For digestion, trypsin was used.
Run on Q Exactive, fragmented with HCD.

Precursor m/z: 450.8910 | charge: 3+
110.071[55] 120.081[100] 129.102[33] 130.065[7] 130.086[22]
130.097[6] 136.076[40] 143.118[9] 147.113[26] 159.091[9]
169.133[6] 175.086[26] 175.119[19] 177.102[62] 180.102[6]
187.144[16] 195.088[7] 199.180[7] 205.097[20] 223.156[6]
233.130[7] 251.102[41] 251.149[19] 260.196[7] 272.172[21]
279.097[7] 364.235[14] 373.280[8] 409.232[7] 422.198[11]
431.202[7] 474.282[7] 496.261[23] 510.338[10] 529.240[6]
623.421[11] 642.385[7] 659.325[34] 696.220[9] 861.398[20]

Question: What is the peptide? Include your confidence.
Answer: GFATLW[Oxidation]YSHPR 90%

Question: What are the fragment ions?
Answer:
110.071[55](imm H) 120.081[100](imm F) 129.102[33](unknown) 130.065[7](unknown) 130.086[22](unknown)
130.097[6](unknown) 136.076[40](imm Y) 143.118[9](unknown) 147.113[26](unknown) 159.091[9](imm W)
169.133[6](unknown) 175.086[26](unknown) 175.119[19](y(1)) 177.102[62](a(2)) 180.102[6](unknown)
187.144[16](unknown) 195.088[7](unknown) 199.180[7](unknown) 205.097[20](b(2)) 223.156[6](unknown)
233.130[7](unknown) 251.102[41](internal-YS) 251.149[19](unknown) 260.196[7](unknown) 272.172[21](y(2))
279.097[7](unknown) 364.235[14](unknown) 373.280[8](unknown) 409.232[7](y(3)) 422.198[11](y(6)-18^2)
431.202[7](y(6)^2) 474.282[7](unknown) 496.261[23](y(4)) 510.338[10](unknown) 529.240[6](unknown)
623.421[11](unknown) 642.385[7](unknown) 659.325[34](y(5)) 696.220[9](unknown) 861.398[20](y(6))